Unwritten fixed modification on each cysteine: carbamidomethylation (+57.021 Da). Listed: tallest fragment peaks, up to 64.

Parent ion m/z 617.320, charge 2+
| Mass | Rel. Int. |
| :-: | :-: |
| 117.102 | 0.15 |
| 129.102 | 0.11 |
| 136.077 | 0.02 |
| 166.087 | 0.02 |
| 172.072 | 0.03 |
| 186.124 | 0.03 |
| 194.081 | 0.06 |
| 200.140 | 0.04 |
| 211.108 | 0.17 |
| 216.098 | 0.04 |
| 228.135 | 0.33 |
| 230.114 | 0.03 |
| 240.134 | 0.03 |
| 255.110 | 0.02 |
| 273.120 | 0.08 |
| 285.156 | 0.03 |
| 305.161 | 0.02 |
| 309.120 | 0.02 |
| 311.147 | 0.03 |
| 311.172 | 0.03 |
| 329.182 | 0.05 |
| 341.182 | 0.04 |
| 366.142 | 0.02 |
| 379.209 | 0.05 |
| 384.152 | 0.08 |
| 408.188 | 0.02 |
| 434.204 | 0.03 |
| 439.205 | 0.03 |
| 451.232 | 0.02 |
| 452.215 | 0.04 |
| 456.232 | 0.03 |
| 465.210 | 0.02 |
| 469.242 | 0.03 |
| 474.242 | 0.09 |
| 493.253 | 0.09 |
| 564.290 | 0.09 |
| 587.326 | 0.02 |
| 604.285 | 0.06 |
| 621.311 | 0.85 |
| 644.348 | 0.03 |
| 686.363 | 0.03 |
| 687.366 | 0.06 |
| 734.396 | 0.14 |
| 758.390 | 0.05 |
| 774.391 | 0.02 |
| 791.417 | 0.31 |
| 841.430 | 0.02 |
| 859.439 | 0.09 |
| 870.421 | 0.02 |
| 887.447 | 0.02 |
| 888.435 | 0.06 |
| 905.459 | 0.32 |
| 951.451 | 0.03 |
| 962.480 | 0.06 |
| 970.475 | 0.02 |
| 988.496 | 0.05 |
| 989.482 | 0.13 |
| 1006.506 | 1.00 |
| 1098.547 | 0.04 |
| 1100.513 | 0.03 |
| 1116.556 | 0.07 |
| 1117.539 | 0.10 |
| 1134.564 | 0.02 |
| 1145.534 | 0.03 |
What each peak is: 166.087: y1; 172.072: int(NG); 200.140: a2; 211.108: b2-NH3; 216.098: int(TN); 228.135: b2; 230.114: int(QT); 255.110: int(TNG-H2O); 273.120: int(TNG); 285.156: int(NGI); 305.161: y2-NH3; 311.172: b3-H2O; 329.182: b3; 379.209: y3; 493.253: y4; 564.290: y5; 604.285: y6-NH3; 621.311: y6; 734.396: y7; 774.391: y8-NH3; 791.417: y8; 888.435: y9-NH3; 905.459: y9; 988.496: y10-H2O; 989.482: y10-NH3; 1006.506: y10; 1116.556: y11-H2O; 1117.539: y11-NH3; 1134.564: y11
Top candidate: VQTNGIGANGRF
Match confidence: confident
Molecular formula: C52H84N18O17
Calculated mass: 1232.6262 Da
Share of listed intensity explained: 75%
Bond coverage: 10 of 11
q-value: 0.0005
Measured neutral mass: 1232.625 Da
Order taken from the database: G10-R11

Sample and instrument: The sample was taken from Caenorhabditis elegans. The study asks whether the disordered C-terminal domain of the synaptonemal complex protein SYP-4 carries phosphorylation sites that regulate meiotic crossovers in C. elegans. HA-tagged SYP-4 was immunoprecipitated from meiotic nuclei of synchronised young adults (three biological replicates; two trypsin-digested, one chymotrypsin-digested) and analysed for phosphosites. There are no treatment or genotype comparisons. Sample conditions: strain: syp-4::ha(ie29); gfp::cosa-1(meIs8); genotype: HA-tagged SYP-4, GFP-tagged COSA-1; material: meiotic nuclei from germline; time: young adult (48 hours after L1); medium: peptone-enriched nematode growth medium with E. coli OP50; treatment: bait: anti-HA antibody (SYP-4::HA); extract: anti-HA immunoprecipitation, in-gel digestion. Enzyme: chymotrypsin.